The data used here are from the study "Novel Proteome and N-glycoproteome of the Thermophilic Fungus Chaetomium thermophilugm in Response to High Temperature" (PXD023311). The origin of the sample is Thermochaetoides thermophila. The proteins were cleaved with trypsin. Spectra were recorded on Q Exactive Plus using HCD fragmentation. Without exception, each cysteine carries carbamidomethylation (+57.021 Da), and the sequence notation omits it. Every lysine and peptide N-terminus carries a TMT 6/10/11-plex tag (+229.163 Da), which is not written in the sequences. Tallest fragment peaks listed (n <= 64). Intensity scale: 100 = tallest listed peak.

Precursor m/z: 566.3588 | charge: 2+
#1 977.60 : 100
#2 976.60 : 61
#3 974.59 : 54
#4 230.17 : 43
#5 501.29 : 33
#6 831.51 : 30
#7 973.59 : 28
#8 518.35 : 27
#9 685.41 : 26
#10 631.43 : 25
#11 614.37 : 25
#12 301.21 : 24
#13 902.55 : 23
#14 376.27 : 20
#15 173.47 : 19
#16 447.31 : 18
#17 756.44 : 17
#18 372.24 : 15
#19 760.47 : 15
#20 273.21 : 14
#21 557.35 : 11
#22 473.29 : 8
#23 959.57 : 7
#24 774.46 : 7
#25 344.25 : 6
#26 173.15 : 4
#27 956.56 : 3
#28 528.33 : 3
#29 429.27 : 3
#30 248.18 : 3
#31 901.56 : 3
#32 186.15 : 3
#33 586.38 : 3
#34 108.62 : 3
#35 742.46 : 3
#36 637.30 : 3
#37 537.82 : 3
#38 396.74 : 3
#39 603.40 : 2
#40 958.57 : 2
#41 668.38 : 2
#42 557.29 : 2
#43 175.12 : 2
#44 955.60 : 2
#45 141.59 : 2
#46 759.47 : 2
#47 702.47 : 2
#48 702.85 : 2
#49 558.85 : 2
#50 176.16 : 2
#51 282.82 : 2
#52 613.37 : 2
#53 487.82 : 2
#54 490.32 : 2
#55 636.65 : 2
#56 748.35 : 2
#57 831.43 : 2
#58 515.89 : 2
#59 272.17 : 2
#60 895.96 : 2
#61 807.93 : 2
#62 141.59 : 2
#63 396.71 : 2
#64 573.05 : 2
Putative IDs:
- AAELAAK, probability 0.99
Mods: only the fixed ones; Formula: C45[13C]8H92N10[15N]2O14; Backbone bonds with an ion: 6 of 6; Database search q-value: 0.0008; Residues the ladder does not order: none
Fragment annotation:
230.17 whole tag
273.21 a1
301.21 b1
344.25 a2
372.24 b2
376.27 y1
447.31 y2
473.29 a3
501.29 b3
518.35 y3
557.35 prec-H2O(2+)
586.38 a4
614.37 b4
631.43 y4
685.41 b5
742.46 y5-H2O
756.44 b6
760.47 y5
831.51 y6